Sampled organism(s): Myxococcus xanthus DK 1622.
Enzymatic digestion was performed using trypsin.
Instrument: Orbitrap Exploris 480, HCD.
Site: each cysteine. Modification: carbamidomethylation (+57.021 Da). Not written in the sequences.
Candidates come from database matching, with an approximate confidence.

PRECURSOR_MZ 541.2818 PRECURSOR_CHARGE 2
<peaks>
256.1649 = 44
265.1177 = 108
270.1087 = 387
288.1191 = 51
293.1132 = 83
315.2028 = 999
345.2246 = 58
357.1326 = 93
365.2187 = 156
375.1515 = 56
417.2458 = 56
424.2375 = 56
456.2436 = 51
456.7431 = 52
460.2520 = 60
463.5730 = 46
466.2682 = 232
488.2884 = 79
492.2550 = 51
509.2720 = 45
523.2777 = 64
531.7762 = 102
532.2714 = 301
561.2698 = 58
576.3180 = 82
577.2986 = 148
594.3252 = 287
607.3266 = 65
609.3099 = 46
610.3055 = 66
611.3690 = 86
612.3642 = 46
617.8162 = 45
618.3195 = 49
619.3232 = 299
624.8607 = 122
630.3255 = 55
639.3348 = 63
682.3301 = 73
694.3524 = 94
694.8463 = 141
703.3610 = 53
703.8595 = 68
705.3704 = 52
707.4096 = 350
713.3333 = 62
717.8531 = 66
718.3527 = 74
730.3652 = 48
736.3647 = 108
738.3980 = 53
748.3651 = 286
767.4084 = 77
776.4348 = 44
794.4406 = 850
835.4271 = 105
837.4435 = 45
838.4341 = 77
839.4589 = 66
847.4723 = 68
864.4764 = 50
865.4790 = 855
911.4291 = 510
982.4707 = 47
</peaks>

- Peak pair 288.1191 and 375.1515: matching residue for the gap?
  The distance between the peaks is 87.0324, which fits the residue mass of serine (S), 87.0320.

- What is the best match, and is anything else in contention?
  DTASLQTFAK (prob. 99%)

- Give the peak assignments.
  365.2187	y3
466.2682	y4
594.3252	y5
707.4096	y6
794.4406	y7
865.4790	y8
288.1191	b3
375.1515	b4
576.3180	y5-H2O
577.2986	y5-NH3
776.4348	y7-H2O
847.4723	y8-H2O
424.2375	y8-H2O²⁺
270.1087	b3-H2O
532.2714	precursor-H2O²⁺
Likely also present: TAYEMALER, charge 2, m/z 542.26; its peaks: y3 417.2458, y5 619.3232, y6 748.3651, y7 911.4291, y8 982.4707